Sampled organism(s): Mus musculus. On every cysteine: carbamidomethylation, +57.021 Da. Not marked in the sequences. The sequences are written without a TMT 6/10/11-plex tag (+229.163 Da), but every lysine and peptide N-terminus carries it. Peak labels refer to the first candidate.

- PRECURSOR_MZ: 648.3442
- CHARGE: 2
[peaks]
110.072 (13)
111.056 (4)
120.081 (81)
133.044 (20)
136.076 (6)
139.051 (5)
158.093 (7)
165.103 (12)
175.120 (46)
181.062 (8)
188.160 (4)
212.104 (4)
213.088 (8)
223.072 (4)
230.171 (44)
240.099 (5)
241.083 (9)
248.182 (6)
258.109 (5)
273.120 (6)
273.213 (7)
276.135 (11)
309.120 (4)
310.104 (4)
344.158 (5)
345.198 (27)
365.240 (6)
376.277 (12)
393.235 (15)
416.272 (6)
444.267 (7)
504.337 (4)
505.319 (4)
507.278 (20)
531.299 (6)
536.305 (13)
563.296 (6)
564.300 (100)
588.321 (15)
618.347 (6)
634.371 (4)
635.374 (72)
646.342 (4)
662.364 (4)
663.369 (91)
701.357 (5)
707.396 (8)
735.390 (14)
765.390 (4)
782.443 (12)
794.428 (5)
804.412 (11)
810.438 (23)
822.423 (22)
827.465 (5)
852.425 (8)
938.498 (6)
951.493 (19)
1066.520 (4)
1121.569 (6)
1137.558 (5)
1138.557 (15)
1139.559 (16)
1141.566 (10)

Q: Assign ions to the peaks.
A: 120.081 immonium F, 175.120 y1, 230.171 whole tag, 345.198 b1, 822.423 b6, 951.493 y9, 588.321 b4, 735.390 b5, 804.412 b6-18, 852.425 y8, 707.396 a5, 444.267 b2, 158.093 y1-17, 531.299 b3, 416.272 a2, 273.120 y2-17, 1121.569 b9, 344.158 y3-17, 794.428 a6, 765.390 y7

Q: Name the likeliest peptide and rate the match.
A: N[+0.9840]VSGFSIAN[+0.9840]R
Conf.: firm
Next best: none found

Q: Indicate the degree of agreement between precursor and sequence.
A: Theoretical m/z = 648.3433, thus error = +1.4 ppm.

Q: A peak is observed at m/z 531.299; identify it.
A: The peak at m/z 531.299 is assigned to b3, which represents the first 3 residues (NVS), charge 1+.